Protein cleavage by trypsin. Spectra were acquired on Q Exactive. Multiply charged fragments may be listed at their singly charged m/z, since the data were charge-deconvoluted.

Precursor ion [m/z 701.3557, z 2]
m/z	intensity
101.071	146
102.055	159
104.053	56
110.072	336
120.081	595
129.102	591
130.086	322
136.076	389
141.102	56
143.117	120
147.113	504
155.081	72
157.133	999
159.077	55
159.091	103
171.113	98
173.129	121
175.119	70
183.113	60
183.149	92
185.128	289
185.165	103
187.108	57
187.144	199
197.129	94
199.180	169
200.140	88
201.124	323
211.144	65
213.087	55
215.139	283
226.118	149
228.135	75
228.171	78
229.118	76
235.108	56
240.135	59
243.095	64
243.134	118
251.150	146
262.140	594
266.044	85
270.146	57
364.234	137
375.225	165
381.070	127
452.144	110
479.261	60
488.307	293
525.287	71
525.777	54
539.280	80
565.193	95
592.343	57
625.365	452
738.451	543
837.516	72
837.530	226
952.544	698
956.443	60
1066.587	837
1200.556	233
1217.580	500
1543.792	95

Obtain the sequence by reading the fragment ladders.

The 2+ precursor at m/z 701.3557 corresponds to a neutral mass of 1400.697 Da.

The y series is read from the C-terminus and starts from water plus a proton (19.018):
y1 147.113: +128.095 = K
y2 262.140: +115.027 = D
y3 375.225: +113.085 = L/I
y4 488.307: +113.082 = L/I
y5 625.365: +137.058 = H
y6 738.451: +113.086 = L/I
y7 837.516: +99.065 = V
y8 952.544: +115.028 = D
y9 1066.587: +114.043 = N
y10 1217.580: +150.993 = C(+47.98)
The gap from the last y ion to the whole peptide (MH+) is 184.12, which corresponds to a mass that would fit A + L/I

b series from the N-terminal end, starting value H+ (1.007):
b2 185.128: +184.121 = a mass that would fit A + L/I
b? 565.193: +380.065 = residues left unassigned

From these steps alone: [gap 184.121]C(+47.98)NDVLHLLDK. L stands for leucine or isoleucine, which have the same mass.

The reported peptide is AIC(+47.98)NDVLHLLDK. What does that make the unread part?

AI accounts for the 184.121 gap (calc. 184.121).
The whole peptide comes to 1400.697 Da, against 1400.697 measured.

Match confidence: highly likely
Peaks accounted for:
110.072	Imm-H
129.102	y1-H2O+
130.086	y1-NH3+
147.113	y1+
157.133	a2+
185.128	b2+
201.124	internal LD-CO
229.118	internal LD
251.150	internal LH
262.140	y2+
266.044	internal C(+47.98)N
364.234	internal LHL
375.225	y3+
381.070	internal C(+47.98)ND
479.261	internal HLLD
488.307	y4+
525.287	y9-NH3++
565.193	b5+
625.365	y5+
738.451	y6+
837.516	y7+
952.544	y8+
1066.587	y9+
1200.556	y10-NH3+
1217.580	y10+